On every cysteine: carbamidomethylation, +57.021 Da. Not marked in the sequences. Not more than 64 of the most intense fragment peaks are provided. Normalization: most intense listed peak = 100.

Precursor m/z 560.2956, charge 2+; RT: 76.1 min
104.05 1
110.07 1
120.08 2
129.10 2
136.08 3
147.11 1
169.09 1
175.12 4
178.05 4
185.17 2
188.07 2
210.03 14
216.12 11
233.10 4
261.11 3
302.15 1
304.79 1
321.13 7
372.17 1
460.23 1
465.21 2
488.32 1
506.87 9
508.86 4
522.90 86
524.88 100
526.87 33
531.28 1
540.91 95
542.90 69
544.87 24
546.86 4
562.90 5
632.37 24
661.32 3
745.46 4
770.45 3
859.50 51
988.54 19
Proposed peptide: MEGGLGSSLLR [near certain, 99%]
Bonds covered: 6 of 10
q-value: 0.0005
Observed mass: 1118.577 Da
Order not fixed by the main ion series: G6-S7, S8-L10
Assignments: {"y1": 175.12, "y4": 488.32, "y6": 632.37, "y7": 745.46, "y9": 859.50, "y10": 988.54, "a2": 233.10, "Imm-M": 104.05}

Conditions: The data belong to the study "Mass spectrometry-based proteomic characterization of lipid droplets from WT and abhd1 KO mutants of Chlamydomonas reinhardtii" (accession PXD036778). The sample comes from Chlamydomonas reinhardtii. Recorded for this sample: material: isolated lipid droplets; treatment: nitrogen starvation; genotype: abhd1-1 knockout. The digest was prepared with trypsin. Acquired on Q Exactive HF.